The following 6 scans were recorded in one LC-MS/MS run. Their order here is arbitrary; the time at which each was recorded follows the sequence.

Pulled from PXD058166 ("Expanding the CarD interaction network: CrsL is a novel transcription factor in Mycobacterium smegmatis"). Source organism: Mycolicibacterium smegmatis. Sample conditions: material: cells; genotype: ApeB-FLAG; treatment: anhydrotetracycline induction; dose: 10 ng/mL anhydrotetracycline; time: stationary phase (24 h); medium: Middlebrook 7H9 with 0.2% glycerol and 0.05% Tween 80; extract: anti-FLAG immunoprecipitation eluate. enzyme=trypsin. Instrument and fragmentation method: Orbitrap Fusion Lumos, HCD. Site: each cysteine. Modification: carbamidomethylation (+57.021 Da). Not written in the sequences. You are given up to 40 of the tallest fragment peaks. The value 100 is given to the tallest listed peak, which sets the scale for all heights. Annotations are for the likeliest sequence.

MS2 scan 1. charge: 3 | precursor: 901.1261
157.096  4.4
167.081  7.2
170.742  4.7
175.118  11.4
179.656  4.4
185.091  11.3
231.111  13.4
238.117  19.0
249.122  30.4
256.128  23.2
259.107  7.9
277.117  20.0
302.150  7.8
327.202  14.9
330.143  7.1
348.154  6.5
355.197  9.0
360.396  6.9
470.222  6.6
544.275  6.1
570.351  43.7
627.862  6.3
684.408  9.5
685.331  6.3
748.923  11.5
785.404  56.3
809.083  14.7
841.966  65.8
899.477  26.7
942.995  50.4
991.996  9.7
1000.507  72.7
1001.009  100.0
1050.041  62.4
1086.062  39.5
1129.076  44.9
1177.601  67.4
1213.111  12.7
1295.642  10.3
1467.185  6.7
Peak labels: 175.118 is y1 +R | 570.351 is y10++ | 627.862 is y11++ +D | 684.408 is y12++ +L | 748.923 is y13++ +E | 841.966 is y14++ +W | 899.477 is y15++ +D | 942.995 is y16++ +S | 1000.507 is y17++ +D | 1050.041 is y18++ +V | 1129.076 is y20++ +SA | 1177.601 is y21++ +P | 785.404 is y21+++ | 1213.111 is y22++ +A | 809.083 is y22+++ | 277.117 is b2 +EF | 348.154 is b3 +A | 991.996 is y17-NH3++ | 259.107 is b2-H2O | 330.143 is b3-H2O | 249.122 is a2 | 157.096 is internal PS-CO | 167.081 is internal PS-H2O | 185.091 is internal PS | 238.117 is internal APS-H2O | 256.128 is internal APS | 327.202 is internal VQV | 355.197 is internal PSAV | 470.222 is internal PSAVD | 1001.009 is y17++ iso1
Candidate: EFAPSAVDSDWELDIAGQRVQVIR, 99%
Retention time: 59.1 min

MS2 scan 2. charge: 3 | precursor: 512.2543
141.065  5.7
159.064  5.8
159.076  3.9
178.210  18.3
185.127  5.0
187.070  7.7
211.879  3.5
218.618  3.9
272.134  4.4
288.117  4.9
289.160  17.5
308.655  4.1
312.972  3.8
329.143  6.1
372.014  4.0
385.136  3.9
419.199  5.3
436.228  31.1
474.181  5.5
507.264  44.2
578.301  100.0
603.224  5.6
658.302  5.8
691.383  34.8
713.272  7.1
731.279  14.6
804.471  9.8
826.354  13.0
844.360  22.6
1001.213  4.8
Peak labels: 289.160 is y3 +GGR | 436.228 is y4 +F | 218.618 is y4++ | 507.264 is y5 +A | 578.301 is y6 +A | 691.383 is y7 +I | 804.471 is y8 +L | 187.070 is b2 +AD | 474.181 is b5 +SEA | 603.224 is b6 +E | 731.279 is b7 +Q | 844.360 is b8 +L | 272.134 is y3-NH3 | 419.199 is y4-NH3 | 385.136 is b4-H2O | 713.272 is b7-H2O | 826.354 is b8-H2O | 159.076 is a2 | 185.127 is internal IA | 288.117 is internal SEA | 329.143 is internal AEQ
Candidate: ADSEAEQLIAAFGGR, 99%
Retention time: 59.9 min

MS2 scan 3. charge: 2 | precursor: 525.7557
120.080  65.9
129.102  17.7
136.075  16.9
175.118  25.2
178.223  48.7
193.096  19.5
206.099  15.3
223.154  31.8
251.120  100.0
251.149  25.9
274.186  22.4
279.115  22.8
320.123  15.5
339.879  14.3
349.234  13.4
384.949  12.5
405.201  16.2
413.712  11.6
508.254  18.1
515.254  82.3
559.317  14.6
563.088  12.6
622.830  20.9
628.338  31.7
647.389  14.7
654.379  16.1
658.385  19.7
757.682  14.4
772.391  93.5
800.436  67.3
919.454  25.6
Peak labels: 175.118 is y1 +R | 515.254 is y5 | 628.338 is y6 +L | 772.391 is y8 +GS | 919.454 is y9 +F | 279.115 is b2 +MF | 251.120 is a2 | 120.080 is imm(F)
Candidate: MFGSLPEGGR, 99%
Retention time: 31.7 min

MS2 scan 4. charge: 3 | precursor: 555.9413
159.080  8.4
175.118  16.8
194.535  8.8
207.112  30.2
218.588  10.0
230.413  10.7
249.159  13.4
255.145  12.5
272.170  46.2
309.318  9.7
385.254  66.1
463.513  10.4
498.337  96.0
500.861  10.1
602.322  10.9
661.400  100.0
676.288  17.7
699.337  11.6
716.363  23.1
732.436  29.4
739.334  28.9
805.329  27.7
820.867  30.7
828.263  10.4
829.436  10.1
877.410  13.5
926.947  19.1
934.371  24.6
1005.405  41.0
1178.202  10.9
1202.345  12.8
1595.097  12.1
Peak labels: 175.118 is y1 +R | 272.170 is y2 +P | 385.254 is y3 +L | 498.337 is y4 +L | 661.400 is y5 +Y | 732.436 is y6 +A | 676.288 is b6 | 805.329 is b7 +E | 934.371 is b8 +E | 1005.405 is b9 +A | 255.145 is y2-NH3
Candidate: ERMMAGEEAYLLPR, 99%
Retention time: 38.1 min

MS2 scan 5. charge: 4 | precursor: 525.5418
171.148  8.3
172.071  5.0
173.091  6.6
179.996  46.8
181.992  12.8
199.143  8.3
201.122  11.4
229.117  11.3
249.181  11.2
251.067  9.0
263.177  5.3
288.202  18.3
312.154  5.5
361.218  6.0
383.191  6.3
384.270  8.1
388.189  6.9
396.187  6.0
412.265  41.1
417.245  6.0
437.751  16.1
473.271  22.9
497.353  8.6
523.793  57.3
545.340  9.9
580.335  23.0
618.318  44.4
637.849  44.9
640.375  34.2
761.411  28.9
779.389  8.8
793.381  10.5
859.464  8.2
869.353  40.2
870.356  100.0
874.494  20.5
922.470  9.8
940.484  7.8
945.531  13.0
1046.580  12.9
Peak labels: 288.202 is y2 +LR | 417.245 is y3 +E | 545.340 is y4 +K | 761.411 is y6 +SE | 874.494 is y7 +L | 437.751 is y7++ | 945.531 is y8 +A | 473.271 is y8++ | 1046.580 is y9 +T | 523.793 is y9++ | 580.335 is y10++ +L | 637.849 is y11++ +D | 412.265 is b4 | 263.177 is b5++ +L | 640.375 is b6 +D | 940.484 is b9 +GQD | 779.389 is y14-NH3++ | 922.470 is b9-H2O | 384.270 is a4 | 171.148 is internal VV-CO | 173.091 is internal TA | 199.143 is internal VV | 201.122 is internal LS | 229.117 is internal LD
Candidate: GRVVLDGQDLTALSEKELR, 99%
Retention time: 40.6 min

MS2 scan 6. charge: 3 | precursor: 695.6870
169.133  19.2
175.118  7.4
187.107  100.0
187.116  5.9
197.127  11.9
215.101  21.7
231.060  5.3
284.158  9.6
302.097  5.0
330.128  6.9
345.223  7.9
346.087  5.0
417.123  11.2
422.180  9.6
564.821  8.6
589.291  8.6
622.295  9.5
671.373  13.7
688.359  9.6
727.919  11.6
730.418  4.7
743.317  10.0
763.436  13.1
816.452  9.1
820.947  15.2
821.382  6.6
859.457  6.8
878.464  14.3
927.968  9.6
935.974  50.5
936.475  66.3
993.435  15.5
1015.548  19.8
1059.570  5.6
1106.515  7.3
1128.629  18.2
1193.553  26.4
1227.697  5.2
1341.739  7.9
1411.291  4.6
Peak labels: 175.118 is y1 +R | 345.223 is y3 +AV | 589.291 is y5 +ED | 688.359 is y6 +V | 816.452 is y7 +K | 1015.548 is y9 +AQ | 1128.629 is y10 +L | 564.821 is y10++ | 1227.697 is y11 +V | 1341.739 is y12 +N | 671.373 is y12++ | 727.919 is y13++ +L | 763.436 is y14++ +A | 820.947 is y15++ +D | 878.464 is y16++ +D | 935.974 is y17++ +D | 215.101 is b2 +DV | 330.128 is b3 +D | 187.107 is a2 | 231.060 is internal DD | 302.097 is internal DDA | 346.087 is internal DDD | 417.123 is internal DDDA | 936.475 is y17++ iso1
Candidate: DVDDDALNVLAQKVEDAVR, 99%
Retention time: 70.3 min